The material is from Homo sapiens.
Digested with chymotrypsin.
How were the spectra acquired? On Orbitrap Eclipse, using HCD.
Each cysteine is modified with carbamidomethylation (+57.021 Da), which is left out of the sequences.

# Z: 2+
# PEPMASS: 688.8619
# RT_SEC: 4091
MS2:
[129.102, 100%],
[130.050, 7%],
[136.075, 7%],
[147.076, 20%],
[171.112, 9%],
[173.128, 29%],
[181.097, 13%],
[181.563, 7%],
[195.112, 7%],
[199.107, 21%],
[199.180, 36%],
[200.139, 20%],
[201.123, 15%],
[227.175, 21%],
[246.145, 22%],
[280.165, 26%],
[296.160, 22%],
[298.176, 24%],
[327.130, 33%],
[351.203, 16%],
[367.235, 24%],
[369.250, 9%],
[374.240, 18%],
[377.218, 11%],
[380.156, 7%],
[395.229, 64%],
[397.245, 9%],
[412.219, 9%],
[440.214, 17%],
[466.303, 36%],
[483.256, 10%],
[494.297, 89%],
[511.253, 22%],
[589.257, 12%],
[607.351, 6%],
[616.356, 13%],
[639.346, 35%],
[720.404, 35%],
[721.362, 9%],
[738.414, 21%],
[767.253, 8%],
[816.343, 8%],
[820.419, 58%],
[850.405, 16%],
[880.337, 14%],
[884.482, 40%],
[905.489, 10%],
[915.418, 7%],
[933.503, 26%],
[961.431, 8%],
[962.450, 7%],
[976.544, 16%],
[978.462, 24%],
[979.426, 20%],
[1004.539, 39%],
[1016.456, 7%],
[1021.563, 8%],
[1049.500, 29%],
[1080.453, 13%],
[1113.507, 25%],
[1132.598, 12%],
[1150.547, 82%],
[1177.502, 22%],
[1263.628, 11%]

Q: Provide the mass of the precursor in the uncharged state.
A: Result 1375.709 Da; calc: (m/z − 1.00728) × 2.

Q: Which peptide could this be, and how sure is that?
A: ILTAQERDGFGGL
Posterior probability: 99%

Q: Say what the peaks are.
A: y3 +GGL at 246.145, y7 at 721.362, y8 +E at 850.405, y9 +Q at 978.462, y10 +A at 1049.500, y11 +T at 1150.547, y12 +L at 1263.628, b2 +IL at 227.175, y2-H2O at 171.112, y9-NH3 at 961.431, a2 at 199.180